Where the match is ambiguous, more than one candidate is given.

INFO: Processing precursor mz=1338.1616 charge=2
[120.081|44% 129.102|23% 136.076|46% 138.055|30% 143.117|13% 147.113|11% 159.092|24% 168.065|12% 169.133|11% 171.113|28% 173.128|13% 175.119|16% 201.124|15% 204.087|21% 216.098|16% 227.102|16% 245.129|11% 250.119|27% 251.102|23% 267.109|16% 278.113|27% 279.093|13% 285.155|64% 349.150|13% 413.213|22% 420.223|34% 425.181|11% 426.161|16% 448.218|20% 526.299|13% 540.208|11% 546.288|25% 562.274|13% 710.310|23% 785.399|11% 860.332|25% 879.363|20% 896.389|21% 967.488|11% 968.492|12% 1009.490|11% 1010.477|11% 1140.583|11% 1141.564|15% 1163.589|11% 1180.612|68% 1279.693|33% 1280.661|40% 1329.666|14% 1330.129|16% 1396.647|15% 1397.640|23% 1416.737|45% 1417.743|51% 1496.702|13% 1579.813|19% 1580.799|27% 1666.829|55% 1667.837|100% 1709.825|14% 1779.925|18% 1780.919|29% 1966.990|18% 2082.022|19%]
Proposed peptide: VANYFDWISYHVGRPFISQYNV (confidence 0.99)
Calculated mass: 2674.2969 Da
Explained intensity: 68%
From protein: Complement factor I (CFI, P05156)
Fragment assignments: 1667.837 = y14 13C | 1180.612 = y10 | 285.155 = b3 | 1666.829 = y14 | 1417.743 = y12 13C | 136.076 = Imm-Y | 1416.737 = y12 | 120.081 = Imm-F | 420.223 = a4 | 1279.693 = y11 | 1780.919 = y15 13C | 171.113 = b2 | 278.113 = int(NY) | 250.119 = int(NY-CO) | 159.092 = Imm-W | 251.102 = int(SY) | 710.310 = b6 | 1397.640 = b11 13C | 896.389 = b7 | 448.218 = b4 | 879.363 = b7-NH3 | 1579.813 = y13 | 1779.925 = y15 | 216.098 = int(SQ) | 1396.647 = b11 | 201.124 = int(IS) | 1329.666 = precursor-NH3^2+ | 143.117 = a2 | 349.150 = int(ANY) | 173.128 = int(IS-CO) | 968.492 = y8 13C | 540.208 = int(NYFD) | 967.488 = y8 | 1009.490 = b8 | 1163.589 = y10-NH3 | 425.181 = int(NYF) | 245.129 = int(PF)
Likely co-fragmented peptide: RMPC(cam)AEDYLSVVLNQLC(cam)VLHEK (2+, m/z 1337.66): 147.113 = y1 | 413.213 = y3 | 526.299 = y4 | 785.399 = y6 | 1140.583 = y9

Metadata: The sample is from Homo sapiens. Recorded for this sample: material: cord blood serum; clinical group: HLA-conferred type 1 diabetes risk; time: birth. The peptides result from digestion with trypsin. The measurements used Q Exactive HF as the mass spectrometer and HCD for fragmentation.